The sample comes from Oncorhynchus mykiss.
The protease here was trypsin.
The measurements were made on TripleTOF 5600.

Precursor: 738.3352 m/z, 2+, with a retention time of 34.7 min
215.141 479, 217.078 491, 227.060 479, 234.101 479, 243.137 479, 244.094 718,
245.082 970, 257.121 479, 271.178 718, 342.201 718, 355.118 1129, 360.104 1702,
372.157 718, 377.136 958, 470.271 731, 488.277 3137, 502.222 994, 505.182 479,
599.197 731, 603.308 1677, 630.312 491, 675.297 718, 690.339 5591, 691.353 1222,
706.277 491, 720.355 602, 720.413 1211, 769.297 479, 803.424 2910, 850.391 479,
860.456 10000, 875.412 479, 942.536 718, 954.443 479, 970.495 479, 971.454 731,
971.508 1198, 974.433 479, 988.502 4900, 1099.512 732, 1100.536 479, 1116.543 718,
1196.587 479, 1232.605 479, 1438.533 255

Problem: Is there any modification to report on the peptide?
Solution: Negative.

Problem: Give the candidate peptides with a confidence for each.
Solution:
1) DEDQQGLSDEAIR	very strong, 99%

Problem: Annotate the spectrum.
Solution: a2 217.078, internal DQ 244.094, internal QQ 257.121, y2-NH3 271.178, b3 360.104, y4-H2O 470.271, y4 488.277, b5-NH3 599.197, y5 603.308, y6 690.339, b7-NH3 769.297, y7 803.424, y8 860.456, y9-H2O 970.495, y9 988.502

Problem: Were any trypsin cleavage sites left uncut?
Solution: No.

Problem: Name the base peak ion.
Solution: The ion observed at m/z 860.456 is y8. It represents the last 8 residues (GLSDEAIR), charge 1+.

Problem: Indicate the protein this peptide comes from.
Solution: aromatase (GSONMT00077672001, A0A060W1G3), residues 304 to 316; the same sequence is also encoded elsewhere (other genes: 12).